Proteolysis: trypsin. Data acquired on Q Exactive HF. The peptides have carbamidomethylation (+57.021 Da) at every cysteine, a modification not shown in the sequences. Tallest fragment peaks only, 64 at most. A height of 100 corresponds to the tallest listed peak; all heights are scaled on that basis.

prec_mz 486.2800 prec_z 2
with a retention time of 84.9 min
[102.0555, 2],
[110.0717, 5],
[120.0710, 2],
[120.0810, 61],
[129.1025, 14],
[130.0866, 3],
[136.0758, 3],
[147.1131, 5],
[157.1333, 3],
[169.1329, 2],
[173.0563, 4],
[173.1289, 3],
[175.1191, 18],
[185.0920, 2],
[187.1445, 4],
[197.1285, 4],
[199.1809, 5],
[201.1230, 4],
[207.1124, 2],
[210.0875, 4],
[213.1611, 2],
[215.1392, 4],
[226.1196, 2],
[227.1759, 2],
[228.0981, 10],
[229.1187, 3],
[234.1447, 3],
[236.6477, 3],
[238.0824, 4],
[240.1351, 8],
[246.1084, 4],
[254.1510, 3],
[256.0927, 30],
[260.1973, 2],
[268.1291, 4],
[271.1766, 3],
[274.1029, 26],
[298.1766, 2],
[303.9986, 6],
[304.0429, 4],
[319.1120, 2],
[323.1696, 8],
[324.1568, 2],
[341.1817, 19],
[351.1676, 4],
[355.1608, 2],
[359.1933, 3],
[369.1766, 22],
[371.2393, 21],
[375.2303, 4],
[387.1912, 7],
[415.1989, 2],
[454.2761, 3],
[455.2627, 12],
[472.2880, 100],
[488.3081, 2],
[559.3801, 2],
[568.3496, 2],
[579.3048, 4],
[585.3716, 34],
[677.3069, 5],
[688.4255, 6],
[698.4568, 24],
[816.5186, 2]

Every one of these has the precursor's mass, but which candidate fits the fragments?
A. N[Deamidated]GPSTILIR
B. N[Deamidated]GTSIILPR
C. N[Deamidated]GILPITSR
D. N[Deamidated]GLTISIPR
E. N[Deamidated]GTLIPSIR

Choice E, N[Deamidated]GTLIPSIR. b and y ions that find a matching peak: 2 for A, 4 for B, 2 for C, 6 for D and 8 for E.

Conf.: very strong
Assigned peaks: 173.0563 = b2; 173.1289 = int(SI-CO); 175.1191 = y1; 185.0920 = int(PS); 187.1445 = int(TL-CO); 197.1285 = int(TL-H2O); 199.1809 = int(LI-CO); 201.1230 = int(SI); 215.1392 = int(TL); 227.1759 = int(LI); 236.6477 = y4(2+); 246.1084 = a3; 256.0927 = b3-H2O; 271.1766 = y2-NH3; 274.1029 = b3; 298.1766 = int(IPS); 359.1933 = a4; 369.1766 = b4-H2O; 387.1912 = b4; 454.2761 = y4-H2O; 455.2627 = y4-NH3; 472.2880 = y4; 568.3496 = y5-NH3; 585.3716 = y5; 698.4568 = y6